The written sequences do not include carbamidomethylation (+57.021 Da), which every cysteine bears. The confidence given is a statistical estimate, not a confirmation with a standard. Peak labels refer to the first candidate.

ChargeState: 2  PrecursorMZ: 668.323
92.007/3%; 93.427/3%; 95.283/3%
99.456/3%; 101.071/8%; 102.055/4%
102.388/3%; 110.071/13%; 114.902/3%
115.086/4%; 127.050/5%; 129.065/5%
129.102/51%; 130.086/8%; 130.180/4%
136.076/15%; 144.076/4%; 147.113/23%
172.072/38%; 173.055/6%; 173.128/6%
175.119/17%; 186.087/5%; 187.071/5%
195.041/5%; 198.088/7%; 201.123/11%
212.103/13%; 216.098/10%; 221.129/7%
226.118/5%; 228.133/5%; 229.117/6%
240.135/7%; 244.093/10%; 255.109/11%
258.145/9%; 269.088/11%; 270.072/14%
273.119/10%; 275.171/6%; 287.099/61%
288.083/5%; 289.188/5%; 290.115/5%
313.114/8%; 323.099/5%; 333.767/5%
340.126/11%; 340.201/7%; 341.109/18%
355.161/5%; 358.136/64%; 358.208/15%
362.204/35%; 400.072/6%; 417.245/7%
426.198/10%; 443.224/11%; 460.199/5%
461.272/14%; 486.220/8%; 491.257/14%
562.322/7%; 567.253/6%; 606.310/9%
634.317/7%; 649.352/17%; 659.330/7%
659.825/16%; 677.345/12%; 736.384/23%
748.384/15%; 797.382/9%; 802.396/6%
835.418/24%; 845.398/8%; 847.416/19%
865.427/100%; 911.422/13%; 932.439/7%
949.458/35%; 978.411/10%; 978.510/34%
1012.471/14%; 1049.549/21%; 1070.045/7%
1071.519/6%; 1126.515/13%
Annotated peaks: y1 +K at 147.113 | y2 +Q at 275.171 | y3 +S at 362.204 | y4 +V at 461.272 | y5 +T at 562.322 | y6 +S at 649.352 | y7 +S at 736.384 | y8 +E at 865.427 | y9 +I at 978.510 | y10 +A at 1049.549 | b2 +NG at 172.072 | b3 +D at 287.099 | b4 +A at 358.136 | y1-H2O at 129.102 | y1-NH3 at 130.086 | y2-NH3 at 258.145 | y8-H2O at 847.416 | b3-H2O at 269.088 | b3-NH3 at 270.072 | b4-H2O at 340.126 | b4-NH3 at 341.109 | a2 at 144.076 | internal GD at 173.055 | internal TV-CO at 173.128 | internal DA at 187.071 | internal TV at 201.123 | internal GDA at 244.093 | imm. Q at 101.071 | imm. E at 102.055
Suggested sequence: NGDAIESSTVSQK
Conf.: near certain
Not ruled out: -
Matched intensity: 55%
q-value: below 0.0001
Precursor neutral mass: 1334.631 Da
Order taken from the database: N1-G2
Likely also present: GASGINSAATDTAAK (2+, m/z 667.83): b2 at 129.065 | b3 at 216.098 | b4 at 273.119 | y3 at 289.188 | y6 at 606.310 | y7 at 677.345 | y8 at 748.384 | y9 at 835.418 | y10 at 949.458

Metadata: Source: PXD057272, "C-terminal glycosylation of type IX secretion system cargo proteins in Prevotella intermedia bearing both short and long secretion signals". The sample is from Prevotella intermedia ATCC 25611 = DSM 20706. Sample conditions: strain: ATCC 25611; medium: brain-heart infusion and tryptic soy broth with hemin, vitamin K and cysteine; time: 24 h growth. Enzyme: trypsin. MS instrument: Orbitrap Fusion Lumos.